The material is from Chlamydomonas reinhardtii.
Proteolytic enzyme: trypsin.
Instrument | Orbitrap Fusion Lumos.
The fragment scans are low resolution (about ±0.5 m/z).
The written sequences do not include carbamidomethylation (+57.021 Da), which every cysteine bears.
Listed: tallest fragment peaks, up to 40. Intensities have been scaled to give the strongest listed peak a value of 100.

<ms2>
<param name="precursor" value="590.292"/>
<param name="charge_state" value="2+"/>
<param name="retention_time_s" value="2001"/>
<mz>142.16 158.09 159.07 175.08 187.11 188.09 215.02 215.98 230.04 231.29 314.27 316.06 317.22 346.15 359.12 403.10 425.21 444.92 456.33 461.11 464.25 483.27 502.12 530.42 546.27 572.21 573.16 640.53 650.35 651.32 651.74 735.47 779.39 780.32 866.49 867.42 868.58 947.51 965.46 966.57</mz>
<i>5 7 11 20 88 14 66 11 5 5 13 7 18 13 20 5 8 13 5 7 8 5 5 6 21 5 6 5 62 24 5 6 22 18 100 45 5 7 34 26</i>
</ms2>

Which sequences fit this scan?
DVVSEWFAAR [confident, 99%]

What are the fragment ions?
158.09 y1-NH3 | 159.07 imm(W) | 175.08 y1 | 187.11 a2 | 215.02 b2 | 314.27 b3 | 317.22 y3 | 464.25 y4 | 483.27 y8++ | 530.42 b5 | 650.35 y5 | 651.32 y5 iso1 | 779.39 y6 | 866.49 y7 | 867.42 y7 iso1 | 947.51 y8-H2O | 965.46 y8 | 966.57 y8 iso1

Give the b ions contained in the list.
b2, b3 and b5.

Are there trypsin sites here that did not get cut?
It has none.